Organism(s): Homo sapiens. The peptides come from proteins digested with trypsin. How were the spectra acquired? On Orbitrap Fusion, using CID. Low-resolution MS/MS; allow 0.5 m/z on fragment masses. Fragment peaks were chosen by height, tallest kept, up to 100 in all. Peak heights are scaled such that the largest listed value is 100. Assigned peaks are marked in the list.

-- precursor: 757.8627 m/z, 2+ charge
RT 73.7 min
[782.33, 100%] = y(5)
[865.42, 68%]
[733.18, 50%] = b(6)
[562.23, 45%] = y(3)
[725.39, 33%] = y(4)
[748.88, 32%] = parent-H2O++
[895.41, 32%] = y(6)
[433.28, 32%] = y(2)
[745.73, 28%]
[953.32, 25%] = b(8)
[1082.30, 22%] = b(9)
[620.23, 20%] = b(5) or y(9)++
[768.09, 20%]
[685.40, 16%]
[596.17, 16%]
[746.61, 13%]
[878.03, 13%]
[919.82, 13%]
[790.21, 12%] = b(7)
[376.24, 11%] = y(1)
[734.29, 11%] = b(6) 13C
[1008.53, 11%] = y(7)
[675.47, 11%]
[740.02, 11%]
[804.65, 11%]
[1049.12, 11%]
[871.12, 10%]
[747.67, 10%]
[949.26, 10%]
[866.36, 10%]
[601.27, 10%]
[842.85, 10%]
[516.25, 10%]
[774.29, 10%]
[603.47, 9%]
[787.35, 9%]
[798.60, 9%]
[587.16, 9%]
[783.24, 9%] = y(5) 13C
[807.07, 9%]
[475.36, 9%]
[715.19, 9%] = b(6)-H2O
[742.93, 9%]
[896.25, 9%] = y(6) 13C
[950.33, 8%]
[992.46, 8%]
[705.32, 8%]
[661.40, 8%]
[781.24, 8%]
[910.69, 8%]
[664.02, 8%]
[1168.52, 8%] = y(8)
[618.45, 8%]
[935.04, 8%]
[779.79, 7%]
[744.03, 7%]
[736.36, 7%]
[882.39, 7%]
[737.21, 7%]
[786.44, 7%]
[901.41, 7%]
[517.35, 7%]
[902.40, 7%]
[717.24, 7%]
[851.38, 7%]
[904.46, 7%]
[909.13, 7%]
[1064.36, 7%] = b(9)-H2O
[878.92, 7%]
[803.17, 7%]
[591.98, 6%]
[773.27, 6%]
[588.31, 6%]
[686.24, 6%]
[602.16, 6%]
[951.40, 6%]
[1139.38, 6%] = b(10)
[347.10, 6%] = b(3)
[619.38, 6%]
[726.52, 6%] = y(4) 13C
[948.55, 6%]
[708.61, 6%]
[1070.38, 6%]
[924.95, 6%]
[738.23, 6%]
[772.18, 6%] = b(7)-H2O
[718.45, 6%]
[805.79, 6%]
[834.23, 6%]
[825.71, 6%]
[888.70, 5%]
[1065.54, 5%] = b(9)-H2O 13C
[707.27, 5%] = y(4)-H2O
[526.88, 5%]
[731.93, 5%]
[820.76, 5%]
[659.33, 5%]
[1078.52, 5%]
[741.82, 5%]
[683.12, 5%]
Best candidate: C[Carbamidomethyl]DAC[Carbamidomethyl]LLGYEGK[TMT6plex] [almost certain]
PTMs: carbamidomethylation on C1, carbamidomethylation on C4 and a TMT 6/10/11-plex tag on K11 | Formula: C61[13C]4H104N15[15N]O21S2 | Monoisotopic mass: 1513.7108 Da | Precursor mass error: +0.0 ppm | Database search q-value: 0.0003 | Protein's organism: Homo sapiens | Measured neutral mass: 1513.711 Da | Order not shown by the fragments: C1-A3